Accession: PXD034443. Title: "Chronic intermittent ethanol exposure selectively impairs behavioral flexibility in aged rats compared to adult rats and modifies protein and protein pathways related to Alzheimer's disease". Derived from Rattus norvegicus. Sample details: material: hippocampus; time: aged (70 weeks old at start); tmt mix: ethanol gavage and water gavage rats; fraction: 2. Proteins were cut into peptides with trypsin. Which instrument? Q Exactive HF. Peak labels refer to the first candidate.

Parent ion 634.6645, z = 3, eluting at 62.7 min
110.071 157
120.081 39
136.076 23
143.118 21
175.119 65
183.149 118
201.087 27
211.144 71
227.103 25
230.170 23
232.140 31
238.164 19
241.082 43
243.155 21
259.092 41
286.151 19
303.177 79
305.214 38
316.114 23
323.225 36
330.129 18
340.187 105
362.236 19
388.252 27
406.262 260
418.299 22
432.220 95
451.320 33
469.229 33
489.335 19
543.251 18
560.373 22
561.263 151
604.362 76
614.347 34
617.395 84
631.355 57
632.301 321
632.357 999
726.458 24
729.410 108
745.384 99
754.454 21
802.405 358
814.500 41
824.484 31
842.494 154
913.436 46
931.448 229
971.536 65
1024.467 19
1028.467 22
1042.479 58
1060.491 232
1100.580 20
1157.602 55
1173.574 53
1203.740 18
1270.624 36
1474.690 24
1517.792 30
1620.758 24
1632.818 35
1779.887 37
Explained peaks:
| m/z | ion |
|---|---|
| 175.119 | y_1 +R |
| 232.140 | y_2 +G |
| 303.177 | y_3 +A |
| 432.220 | y_4 +E |
| 561.263 | y_5 +E |
| 632.301 | y_6 +A |
| 745.384 | y_7 +L |
| 802.405 | y_8 +G |
| 931.448 | y_9 +E |
| 1060.491 | y_10 +E |
| 1173.574 | y_11 +L |
| 1270.624 | y_12 +P |
| 406.262 | b_1 +[TMTpro]-T |
| 632.357 | b_3 +PE |
| 729.410 | b_4 +P |
| 842.494 | b_5 +L |
| 971.536 | b_6 +E |
| 1100.580 | b_7 +E |
| 1157.602 | b_8 +G |
| 286.151 | y_3-NH3 |
| 543.251 | y_5-H2O |
| 913.436 | y_9-H2O |
| 1042.479 | y_10-H2O |
| 614.347 | b_3-H2O |
| 824.484 | b_5-H2O |
| 604.362 | a_3 |
| 814.500 | a_5 |
| 183.149 | internal-PL-CO |
| 201.087 | internal-AE |
| 211.144 | internal-PL |
| 227.103 | internal-PE |
| 241.082 | internal-EE-H2O |
| 259.092 | internal-EE |
| 316.114 | internal-EEG |
| 330.129 | internal-AEE |
| 340.187 | internal-EPL |
| 469.229 | internal-EPLE |
| 305.214 | intact tag |
Rank 1: [TMTpro]-TPEPLEEGLAEEAGR
Match probability: 99%
Mods: a TMTpro tag on the N-terminus
Elemental formula: C75[13C]7H133N19[15N]2O30
Monoisotopic mass: 1900.9703 Da
Error: +0.7 ppm
Share of listed intensity explained: 83%
Bonds covered: 13 of 14
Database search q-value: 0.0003
Neutral mass: 1900.972 Da